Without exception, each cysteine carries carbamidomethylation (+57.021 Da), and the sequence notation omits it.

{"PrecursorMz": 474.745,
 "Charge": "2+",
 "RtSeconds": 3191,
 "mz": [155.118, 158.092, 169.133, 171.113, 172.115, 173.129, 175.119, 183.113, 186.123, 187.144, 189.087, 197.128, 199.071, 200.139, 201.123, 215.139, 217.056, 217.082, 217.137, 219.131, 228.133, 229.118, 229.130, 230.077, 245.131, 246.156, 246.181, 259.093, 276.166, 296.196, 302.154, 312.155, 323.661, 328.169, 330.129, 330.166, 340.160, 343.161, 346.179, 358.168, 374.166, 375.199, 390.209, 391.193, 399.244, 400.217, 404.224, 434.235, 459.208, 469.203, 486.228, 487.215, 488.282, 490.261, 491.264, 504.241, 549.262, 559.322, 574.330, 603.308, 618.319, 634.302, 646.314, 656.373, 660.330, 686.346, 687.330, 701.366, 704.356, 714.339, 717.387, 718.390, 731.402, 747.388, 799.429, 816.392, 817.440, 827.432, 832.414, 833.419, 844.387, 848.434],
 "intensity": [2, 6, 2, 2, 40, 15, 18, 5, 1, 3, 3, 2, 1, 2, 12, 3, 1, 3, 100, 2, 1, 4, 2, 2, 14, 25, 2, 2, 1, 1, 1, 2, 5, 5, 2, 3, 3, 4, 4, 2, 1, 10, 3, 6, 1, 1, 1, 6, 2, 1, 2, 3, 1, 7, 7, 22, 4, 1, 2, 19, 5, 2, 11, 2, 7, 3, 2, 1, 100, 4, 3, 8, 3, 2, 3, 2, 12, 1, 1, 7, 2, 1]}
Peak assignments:
y1-NH3 158.092
TV-CO internal 173.129
y1 175.119
TV-H2O internal 183.113
IT-CO internal 187.144
IT-H2O internal 197.128
TV internal 201.123
IT internal 215.139
a2 217.137
VE internal 229.118
y2-NH3 229.130
b2 245.131
y2 246.156
EE internal 259.093
TVE-H2O internal 312.155
b3-H2O 328.169
EEA internal 330.129
TVE internal 330.166
b3 346.179
y3-NH3 358.168
y3 375.199
y7-H2O(2+) 400.217
TVEE internal 459.208
y4-H2O 486.228
y4-NH3 487.215
y4 504.241
y5 603.308
y6-H2O 686.346
y6-NH3 687.330
y6 704.356
y7-H2O 799.429
y7 817.440
Match: MITVEEAR (near certain, 99%)
Modifications: none; Molecular formula: C39H69N11O14S; Calculated monoisotopic mass: 947.4746 Da; Share of listed intensity explained: 69%; Protein: Molybdopterin molybdenumtransferase (moaA, Q5LRH5); Measured neutral mass: 947.475 Da
Likely co-fragmented peptide: GLMPDGTTR (2+), giving b2 171.113, y2 276.166, b3 302.154, y4 434.235, y5 549.262, y6 646.314

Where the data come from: Organisms in this study: Alteromonas macleodii and Ruegeria pomeroyi DSS-3. Conditions of this sample: strain: DSS-3; material: cells; medium: acetate. enzyme=trypsin. Spectra from Orbitrap Fusion.